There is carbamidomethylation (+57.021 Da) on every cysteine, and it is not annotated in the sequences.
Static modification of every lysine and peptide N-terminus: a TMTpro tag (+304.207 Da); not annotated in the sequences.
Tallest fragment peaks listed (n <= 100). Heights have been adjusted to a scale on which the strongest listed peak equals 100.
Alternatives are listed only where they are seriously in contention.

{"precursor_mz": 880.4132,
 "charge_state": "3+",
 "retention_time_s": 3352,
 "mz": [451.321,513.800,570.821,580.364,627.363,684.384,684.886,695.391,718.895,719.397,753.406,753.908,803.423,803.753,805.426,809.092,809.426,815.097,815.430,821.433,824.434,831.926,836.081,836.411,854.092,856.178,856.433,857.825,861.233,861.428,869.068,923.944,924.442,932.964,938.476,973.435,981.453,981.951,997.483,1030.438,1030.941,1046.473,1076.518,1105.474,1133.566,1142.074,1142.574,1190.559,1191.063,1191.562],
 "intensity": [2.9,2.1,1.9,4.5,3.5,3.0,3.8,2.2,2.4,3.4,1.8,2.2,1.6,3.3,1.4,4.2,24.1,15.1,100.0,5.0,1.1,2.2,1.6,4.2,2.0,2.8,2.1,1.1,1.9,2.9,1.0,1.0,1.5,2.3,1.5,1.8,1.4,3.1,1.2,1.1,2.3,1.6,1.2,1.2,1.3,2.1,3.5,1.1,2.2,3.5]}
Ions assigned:
451.32: y1
513.80: b3^2
570.82: b4^2
580.36: y2
627.36: b5^2
684.38: b6^2
684.89: b6^2+i
695.39: y3
718.90: b7-H3PO4^2
719.40: b7-H3PO4^2+i
824.43: y4
923.94: b10-H3PO4^2
924.44: b10-H3PO4^2+i
938.48: y5
981.45: b11-H3PO4^2
981.95: b11-H3PO4^2+i
1030.44: b11^2
1030.94: b11^2+i
1105.47: y6
Potential peptides:
#1 KCENINS(+79.97)S(+79.97)NEDEK, probability 90%
Calculated mass: 2638.2169 Da; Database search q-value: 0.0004; From protein: Regulator of nonsense transcripts 1, putative (PF3D7_1005500, A0A143ZY29); Location: 417-429; Taxon: Plasmodium falciparum; Order not shown by the fragments: K1-E3

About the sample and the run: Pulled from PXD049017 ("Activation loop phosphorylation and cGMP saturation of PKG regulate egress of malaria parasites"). Source species: Plasmodium falciparum 3D7. Enzymatic digestion was performed using trypsin. For these measurements the instrument was Orbitrap Eclipse and fragmentation was done by CID.